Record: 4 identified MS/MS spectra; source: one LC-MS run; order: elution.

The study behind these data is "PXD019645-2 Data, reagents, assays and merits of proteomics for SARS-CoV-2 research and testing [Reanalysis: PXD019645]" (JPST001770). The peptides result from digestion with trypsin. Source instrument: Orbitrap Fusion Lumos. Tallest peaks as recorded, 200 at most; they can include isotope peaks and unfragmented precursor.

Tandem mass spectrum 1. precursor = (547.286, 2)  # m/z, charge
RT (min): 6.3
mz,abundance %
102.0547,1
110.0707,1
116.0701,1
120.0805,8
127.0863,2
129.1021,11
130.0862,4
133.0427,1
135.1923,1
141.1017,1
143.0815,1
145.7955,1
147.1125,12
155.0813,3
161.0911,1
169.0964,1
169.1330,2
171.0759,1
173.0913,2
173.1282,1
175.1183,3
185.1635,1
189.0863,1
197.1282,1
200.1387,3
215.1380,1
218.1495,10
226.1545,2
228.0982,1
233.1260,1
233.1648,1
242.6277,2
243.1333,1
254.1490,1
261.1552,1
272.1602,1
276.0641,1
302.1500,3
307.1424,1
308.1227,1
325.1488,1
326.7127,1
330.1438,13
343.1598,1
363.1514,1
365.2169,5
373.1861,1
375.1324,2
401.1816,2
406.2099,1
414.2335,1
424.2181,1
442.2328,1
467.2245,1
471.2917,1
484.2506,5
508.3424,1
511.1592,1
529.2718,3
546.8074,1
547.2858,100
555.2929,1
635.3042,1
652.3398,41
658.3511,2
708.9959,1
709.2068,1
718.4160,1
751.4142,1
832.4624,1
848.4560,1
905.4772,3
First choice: STGPVPAPPDR
How sure: 0.99
Mods: none
Bonds covered: 7 of 10
Observed mass: 1092.557 Da
Interpreted peaks:
a2	161.0911
b2-H2O	171.0759
y1	175.1183
b2	189.0863
b3-H2O	228.0982
GPV internal	254.1490
b4-H2O	325.1488
b4	343.1598
PVPA internal	365.2169
a5	414.2335
b5-H2O	424.2181
b5	442.2328
y4-NH3	467.2245
y4	484.2506
prec++	547.2858
y5	555.2929
y6-NH3	635.3042
y6	652.3398
y7	751.4142
y8	848.4560
y9	905.4772

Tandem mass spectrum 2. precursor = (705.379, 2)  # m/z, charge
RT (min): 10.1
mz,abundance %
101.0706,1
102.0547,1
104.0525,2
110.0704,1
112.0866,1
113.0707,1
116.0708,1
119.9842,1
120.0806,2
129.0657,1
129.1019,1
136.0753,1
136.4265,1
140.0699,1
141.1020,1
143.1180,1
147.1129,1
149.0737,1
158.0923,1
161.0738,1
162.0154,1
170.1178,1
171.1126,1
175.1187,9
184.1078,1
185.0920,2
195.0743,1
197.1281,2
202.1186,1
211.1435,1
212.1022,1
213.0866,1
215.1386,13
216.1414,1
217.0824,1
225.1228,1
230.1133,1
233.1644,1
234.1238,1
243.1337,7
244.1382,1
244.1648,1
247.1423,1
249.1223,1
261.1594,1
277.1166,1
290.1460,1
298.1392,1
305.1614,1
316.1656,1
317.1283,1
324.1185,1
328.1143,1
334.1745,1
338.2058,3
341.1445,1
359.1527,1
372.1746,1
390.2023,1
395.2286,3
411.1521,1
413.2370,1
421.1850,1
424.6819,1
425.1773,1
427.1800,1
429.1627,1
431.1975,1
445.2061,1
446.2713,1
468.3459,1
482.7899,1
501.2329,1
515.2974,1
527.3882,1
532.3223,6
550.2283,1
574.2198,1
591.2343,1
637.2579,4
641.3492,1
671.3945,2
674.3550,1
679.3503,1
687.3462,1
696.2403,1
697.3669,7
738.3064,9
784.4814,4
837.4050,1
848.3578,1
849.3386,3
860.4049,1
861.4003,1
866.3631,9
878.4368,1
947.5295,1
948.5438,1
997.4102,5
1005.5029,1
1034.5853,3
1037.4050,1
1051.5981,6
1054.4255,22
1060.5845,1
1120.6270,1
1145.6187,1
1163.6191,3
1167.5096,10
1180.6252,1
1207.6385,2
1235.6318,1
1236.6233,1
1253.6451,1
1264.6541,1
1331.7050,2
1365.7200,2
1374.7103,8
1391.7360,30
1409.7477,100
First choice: QTESYLRPLFR
How sure: 0.90
Mods: none
Bonds covered: 6 of 10
Observed mass: 1408.743 Da
Interpreted peaks:
a1	101.0706
E immonium	102.0547
R-NH3 immonium	112.0866
F immonium	120.0806
Y immonium	136.0753
y1-NH3	158.0923
y1	175.1187
a2	202.1186
b2-H2O	212.1022
b2-NH3	213.0866
b2	230.1133
y2-NH3	305.1614
b3-H2O	341.1445
b3	359.1527
b4-NH3	429.1627
y7++	482.7899
y4-NH3	515.2974
y4	532.3223
b5-H2O	591.2343
y10++	641.3492
y5-NH3	671.3945
y6-NH3	784.4814
b7-NH3	861.4003
b7	878.4368
y7-NH3	947.5295
y8-NH3	1034.5853
y8	1051.5981
y9-NH3	1163.6191
y9	1180.6252
a10	1207.6385
b10	1235.6318
y10-NH3	1264.6541
prec	1409.7477
Further peaks fit a co-eluting peptide: EILGMQTSEMDR, charge 2, m/z 705.32; its peaks: b2 243.1337, y2 290.1460, b4 413.2370, y3 421.1850, y4 550.2283, y5 637.2579, y6 738.3064, y7 866.3631, y8 997.4102, y9 1054.4255, y10 1167.5096

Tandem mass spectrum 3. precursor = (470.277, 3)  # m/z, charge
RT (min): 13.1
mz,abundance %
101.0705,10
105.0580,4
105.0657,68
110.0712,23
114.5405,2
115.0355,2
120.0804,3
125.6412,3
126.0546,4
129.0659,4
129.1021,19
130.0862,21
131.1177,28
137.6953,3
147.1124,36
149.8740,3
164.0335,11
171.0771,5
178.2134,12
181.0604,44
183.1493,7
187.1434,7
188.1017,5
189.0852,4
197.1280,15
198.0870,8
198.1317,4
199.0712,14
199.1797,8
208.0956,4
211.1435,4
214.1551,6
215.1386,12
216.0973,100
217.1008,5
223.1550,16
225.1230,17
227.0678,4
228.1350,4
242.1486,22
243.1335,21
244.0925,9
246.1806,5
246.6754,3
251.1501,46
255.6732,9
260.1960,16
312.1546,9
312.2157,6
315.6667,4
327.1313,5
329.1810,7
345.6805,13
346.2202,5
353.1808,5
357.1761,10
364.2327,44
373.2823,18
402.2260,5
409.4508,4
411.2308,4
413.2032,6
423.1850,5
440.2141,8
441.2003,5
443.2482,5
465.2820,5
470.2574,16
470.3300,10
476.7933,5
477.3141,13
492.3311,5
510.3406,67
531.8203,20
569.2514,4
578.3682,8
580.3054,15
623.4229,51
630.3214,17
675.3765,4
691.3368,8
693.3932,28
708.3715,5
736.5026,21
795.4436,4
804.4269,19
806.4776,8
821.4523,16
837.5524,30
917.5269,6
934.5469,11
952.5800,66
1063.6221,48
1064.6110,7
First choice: SQLQDTLIHLIK
How sure: 0.99
Mods: none
Bonds covered: 10 of 11
Observed mass: 1407.809 Da
Interpreted peaks:
Q immonium	101.0705
H immonium	110.0712
y1-H2O	129.1021
y1-NH3	130.0862
y1	147.1124
y3++	187.1434
a2	188.1017
TL-H2O internal	197.1280
b2-H2O	198.0870
TL-H2O internal isotope	198.1317
b2-NH3	199.0712
QL-CO internal	214.1551
TL internal	215.1386
b2	216.0973
b2 isotope	217.1008
IH-CO internal	223.1550
QL internal	242.1486
QD internal	244.0925
IH internal	251.1501
y4++	255.6732
y2	260.1960
b3-NH3	312.1546
y5++	312.2157
b3	329.1810
LQD internal	357.1761
LIH internal	364.2327
y3	373.2823
b4-NH3	440.2141
DTLI internal	443.2482
TLIH internal	465.2820
y8++	476.7933
LIHL internal	477.3141
y4-H2O	492.3311
y4	510.3406
y9-H2O++	531.8203
y5	623.4229
y6	736.5026
y7	837.5524
y8	952.5800

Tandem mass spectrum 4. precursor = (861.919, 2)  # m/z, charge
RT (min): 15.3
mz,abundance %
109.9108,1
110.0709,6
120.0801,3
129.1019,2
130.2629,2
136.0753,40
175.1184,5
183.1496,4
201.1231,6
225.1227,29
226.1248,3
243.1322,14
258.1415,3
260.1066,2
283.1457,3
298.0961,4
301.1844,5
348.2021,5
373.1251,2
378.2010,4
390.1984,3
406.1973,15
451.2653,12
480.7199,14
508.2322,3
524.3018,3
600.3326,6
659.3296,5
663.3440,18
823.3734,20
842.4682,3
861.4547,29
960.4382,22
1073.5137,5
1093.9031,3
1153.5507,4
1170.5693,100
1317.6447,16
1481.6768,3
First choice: [Acetyl]-SIYFPIHC[Carbamidomethyl]PDYLR
How sure: 0.99
Mods: acetylation on the N-terminus and carbamidomethylation on C8
Bonds covered: 9 of 12
Observed mass: 1721.823 Da
Interpreted peaks:
H immonium	110.0709
F immonium	120.0801
Y immonium	136.0753
y1	175.1184
b2-H2O	225.1227
b2-H2O isotope	226.1248
b2	243.1322
HC[Carbamidomethyl] internal	298.0961
PIH internal	348.2021
a3	378.2010
b3	406.1973
y3	451.2653
y7++	480.7199
PIHC[Carbamidomethyl] internal	508.2322
y10++	659.3296
y5	663.3440
y6	823.3734
y7	960.4382
y8	1073.5137
y9-NH3	1153.5507
y9	1170.5693
y10	1317.6447